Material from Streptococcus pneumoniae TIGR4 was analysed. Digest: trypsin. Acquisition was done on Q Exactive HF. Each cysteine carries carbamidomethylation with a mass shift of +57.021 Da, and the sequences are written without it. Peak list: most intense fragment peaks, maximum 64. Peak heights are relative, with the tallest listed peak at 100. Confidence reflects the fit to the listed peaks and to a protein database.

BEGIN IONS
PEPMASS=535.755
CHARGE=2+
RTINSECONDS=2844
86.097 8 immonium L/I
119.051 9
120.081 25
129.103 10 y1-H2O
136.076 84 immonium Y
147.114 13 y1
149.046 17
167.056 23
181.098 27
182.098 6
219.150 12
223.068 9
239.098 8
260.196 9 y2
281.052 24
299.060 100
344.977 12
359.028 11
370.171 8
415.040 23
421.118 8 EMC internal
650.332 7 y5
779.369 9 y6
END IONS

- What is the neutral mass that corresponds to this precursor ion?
  Result 1069.495 Da; calc: (m/z − 1.00728) × 2.

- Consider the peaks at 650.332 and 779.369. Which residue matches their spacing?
  The spacing comes out at 129.037. That corresponds to glutamate (E), residue mass 129.043.

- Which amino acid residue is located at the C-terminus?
  Lysine [K].

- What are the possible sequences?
  1. YQEMCVIK, 99%

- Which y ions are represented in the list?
  y1, y2, y5 and y6.

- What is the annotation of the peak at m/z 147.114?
  It is y1 at m/z 147.114: the last residue (K), charge 1+.

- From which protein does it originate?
  Capsular polysaccharide biosynthesis protein Cps4H (cps4H, A0A0H2UNF4), residues 363 to 370.